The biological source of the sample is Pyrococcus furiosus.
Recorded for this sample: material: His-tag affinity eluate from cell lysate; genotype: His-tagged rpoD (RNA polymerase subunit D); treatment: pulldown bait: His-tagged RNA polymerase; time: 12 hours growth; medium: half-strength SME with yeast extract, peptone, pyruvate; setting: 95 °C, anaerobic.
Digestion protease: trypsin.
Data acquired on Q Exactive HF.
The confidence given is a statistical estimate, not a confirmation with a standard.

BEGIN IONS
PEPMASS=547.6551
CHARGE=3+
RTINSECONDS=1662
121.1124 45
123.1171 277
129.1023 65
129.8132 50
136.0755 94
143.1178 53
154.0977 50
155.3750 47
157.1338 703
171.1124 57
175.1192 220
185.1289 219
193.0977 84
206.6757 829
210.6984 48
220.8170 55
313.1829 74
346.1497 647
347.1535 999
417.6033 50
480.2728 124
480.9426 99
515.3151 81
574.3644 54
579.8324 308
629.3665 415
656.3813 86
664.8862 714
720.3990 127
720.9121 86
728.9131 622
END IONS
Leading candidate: ALQAVEIARDTGKIR, firm, 99%
Chemical formula: C70H125N23O22
Monoisotopic mass: 1639.9370 Da
Explained intensity: 51%
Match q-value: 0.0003
Organism: Pyrococcus furiosus
Fragment annotation:
664.8862 → y12^2
157.1338 → a2
728.9131 → y13^2
629.3665 → y11^2
579.8324 → y10^2
175.1192 → y1
185.1289 → b2
720.3990 → y13-17^2
656.3813 → y12-17^2
515.3151 → y9^2
313.1829 → b3
171.1124 → int AV
574.3644 → y5
143.1178 → int AV-28